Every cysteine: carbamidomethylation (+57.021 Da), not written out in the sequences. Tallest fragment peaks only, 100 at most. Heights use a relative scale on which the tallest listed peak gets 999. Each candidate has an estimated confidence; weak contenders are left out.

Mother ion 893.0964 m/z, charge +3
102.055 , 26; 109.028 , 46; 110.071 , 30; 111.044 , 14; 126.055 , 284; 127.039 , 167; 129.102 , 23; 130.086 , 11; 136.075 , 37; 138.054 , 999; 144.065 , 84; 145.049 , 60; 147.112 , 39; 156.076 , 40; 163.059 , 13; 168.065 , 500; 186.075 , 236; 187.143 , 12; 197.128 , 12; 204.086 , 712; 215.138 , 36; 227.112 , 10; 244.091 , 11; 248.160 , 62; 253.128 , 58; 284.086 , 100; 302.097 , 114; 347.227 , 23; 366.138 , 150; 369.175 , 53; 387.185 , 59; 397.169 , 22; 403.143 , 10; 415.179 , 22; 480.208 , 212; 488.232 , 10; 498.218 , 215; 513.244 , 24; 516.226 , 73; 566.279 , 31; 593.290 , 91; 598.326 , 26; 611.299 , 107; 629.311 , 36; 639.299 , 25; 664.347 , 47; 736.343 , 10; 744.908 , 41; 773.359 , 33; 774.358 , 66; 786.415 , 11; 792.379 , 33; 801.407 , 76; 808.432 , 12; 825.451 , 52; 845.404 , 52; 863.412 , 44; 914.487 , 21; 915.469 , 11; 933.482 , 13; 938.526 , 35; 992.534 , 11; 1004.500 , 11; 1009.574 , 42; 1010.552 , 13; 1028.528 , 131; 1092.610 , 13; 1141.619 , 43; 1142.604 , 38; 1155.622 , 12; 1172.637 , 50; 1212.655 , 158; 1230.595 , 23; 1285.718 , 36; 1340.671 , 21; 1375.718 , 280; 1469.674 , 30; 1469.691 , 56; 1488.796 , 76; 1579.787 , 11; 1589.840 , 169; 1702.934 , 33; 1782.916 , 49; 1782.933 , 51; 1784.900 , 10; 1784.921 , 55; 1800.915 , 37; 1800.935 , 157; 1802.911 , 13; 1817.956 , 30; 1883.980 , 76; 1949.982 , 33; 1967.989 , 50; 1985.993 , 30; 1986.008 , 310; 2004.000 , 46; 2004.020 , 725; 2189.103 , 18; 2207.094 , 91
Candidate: EGDLTLYAINLHNVTK carrying about 876 Da of N-glycan of unsettled composition [probable]
Measured neutral mass: 2676.267 Da
What each peak is: a1 at 102.055 | immonium H at 110.071 | y1-H2O at 129.102 | y1-NH3 at 130.086 | immonium Y at 136.075 | HexNAc fragment oxonium at 138.054 | HexNAc fragment oxonium at 144.065 | y1 at 147.112 | HexNAc-2H2O oxonium at 168.065 | HexNAc-H2O oxonium at 186.075 | int. LT-CO at 187.143 | int. LT-H2O at 197.128 | HexNAc oxonium at 204.086 | int. LT at 215.138 | y2 at 248.160 | b3-H2O at 284.086 | b3 at 302.097 | y3 at 347.227 | HexHexNAc oxonium at 366.138 | a4 at 387.185 | b4-H2O at 397.169 | b4 at 415.179 | a5 at 488.232 | b5-H2O at 498.218 | b5 at 516.226 | y5 at 598.326 | b6-H2O at 611.299 | b6 at 629.311 | b7-H2O at 774.358 | b7 at 792.379 | y7-NH3 at 808.432 | y7 at 825.451 | b8-H2O at 845.404 | b8 at 863.412 | y8 at 938.526 | y9-NH3 at 992.534 | y9 at 1009.574 | y10-NH3 at 1155.622 | y10 at 1172.637 | y11 at 1285.718 | b12 at 1340.671 | Y0 at 1800.935 | Y1 at 2004.020 | Y2 at 2207.094

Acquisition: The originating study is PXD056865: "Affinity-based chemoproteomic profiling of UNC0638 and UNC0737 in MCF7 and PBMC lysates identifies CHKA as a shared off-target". Material from Homo sapiens was analysed. Recorded for this sample: strain: peripheral blood mononuclear cells; material: whole cell lysate; extract: affinity pull-down on immobilised UNC0965 (biotinylated UNC0638). Cleaved with trypsin. The measurements were made on Q Exactive. Fragment peaks have been charge-reduced to 1+ wherever their charge could be determined.